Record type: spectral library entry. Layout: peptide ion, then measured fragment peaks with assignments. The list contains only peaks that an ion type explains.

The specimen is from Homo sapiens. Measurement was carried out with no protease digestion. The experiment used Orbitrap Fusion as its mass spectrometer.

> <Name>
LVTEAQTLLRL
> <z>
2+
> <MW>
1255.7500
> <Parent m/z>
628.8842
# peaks
185.165 -- 132 (a2); 203.103 -- 24 (internal TE-CO); 213.160 -- 76 (b2);
231.098 -- 40 (internal TE); 288.203 -- 46 (y2); 302.135 -- 14 (internal TEA);
314.208 -- 11 (b3); 401.288 -- 31 (y3); 514.292 -- 14 (b5);
514.372 -- 17 (y4); 554.330 -- 11 (b10-H2O 2+); 615.419 -- 79 (y5);
642.345 -- 14 (b6); 726.453 -- 13 (y6-NH3); 743.477 -- 113 (y6);
814.514 -- 205 (y7); 856.474 -- 13 (b8); 925.553 -- 11 (y8-H2O);
943.558 -- 99 (y8); 969.562 -- 24 (b9); 1026.596 -- 13 (y9-H2O);
1044.603 -- 581 (y9); 1125.664 -- 349 (b10); 1143.670 -- 34 (y10);
1256.758 -- 999 (parent)
Posterior probability: 99%